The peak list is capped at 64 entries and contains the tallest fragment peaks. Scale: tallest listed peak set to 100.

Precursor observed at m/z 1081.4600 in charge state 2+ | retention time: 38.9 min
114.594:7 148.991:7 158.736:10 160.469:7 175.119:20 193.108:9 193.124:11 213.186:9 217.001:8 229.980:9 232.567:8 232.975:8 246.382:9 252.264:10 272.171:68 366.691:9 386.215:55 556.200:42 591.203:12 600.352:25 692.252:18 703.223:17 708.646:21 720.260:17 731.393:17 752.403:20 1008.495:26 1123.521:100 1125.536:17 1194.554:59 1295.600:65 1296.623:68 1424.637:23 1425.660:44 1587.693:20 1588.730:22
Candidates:
  ETNNDYETADGGYMTLNPR at M+1 (confidence 90%)
Mods: none | Elemental formula: C89H133N25O36S | Calculated mass: 2159.9066 Da | Backbone bonds with an ion: 11 of 18 | Residues the ladder does not order: E1-D5, G11-Y13, T15-L16
Identified fragments: {"y1": 175.119, "y2": 272.171, "y3": 386.215, "b5-H2O": 556.200, "y5": 600.352, "b6-NH3": 720.260, "y6": 731.393, "y9": 1008.495, "y10": 1123.521, "y11": 1194.554, "y12": 1295.600, "y13": 1424.637, "y14": 1587.693}

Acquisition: Organism of origin: Homo sapiens. For these spectra the fragmentation method was HCD.